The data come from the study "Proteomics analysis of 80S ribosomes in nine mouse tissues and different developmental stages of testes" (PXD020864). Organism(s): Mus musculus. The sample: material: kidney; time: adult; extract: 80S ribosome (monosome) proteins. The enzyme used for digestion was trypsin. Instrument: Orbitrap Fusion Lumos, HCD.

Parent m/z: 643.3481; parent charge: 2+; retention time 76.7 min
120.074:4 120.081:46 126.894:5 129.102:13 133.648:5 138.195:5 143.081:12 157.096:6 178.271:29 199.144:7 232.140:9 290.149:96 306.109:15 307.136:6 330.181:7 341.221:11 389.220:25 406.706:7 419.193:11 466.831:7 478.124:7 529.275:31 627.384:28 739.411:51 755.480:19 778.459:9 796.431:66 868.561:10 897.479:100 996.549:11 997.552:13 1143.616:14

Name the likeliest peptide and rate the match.
1) (+43.01)-VFVTGPLPAEGR (prob. 85%)

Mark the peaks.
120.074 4 ?
120.081 46 immonium F
126.894 5 ?
129.102 13 ?
133.648 5 ?
138.195 5 ?
143.081 12 b1
157.096 6 ?
178.271 29 ?
199.144 7 ?
232.140 9 y2
290.149 96 b2
306.109 15 ?
307.136 6 ?
330.181 7 ?
341.221 11 ?
389.220 25 b3
406.706 7 ?
419.193 11 ?
466.831 7 ?
478.124 7 ?
529.275 31 y5
627.384 28 ?
739.411 51 y7
755.480 19 ?
778.459 9 ?
796.431 66 y8
868.561 10 ?
897.479 100 y9
996.549 11 y10
997.552 13 y10 iso1
1143.616 14 y11

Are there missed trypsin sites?
None.

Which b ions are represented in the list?
b1, b2 and b3.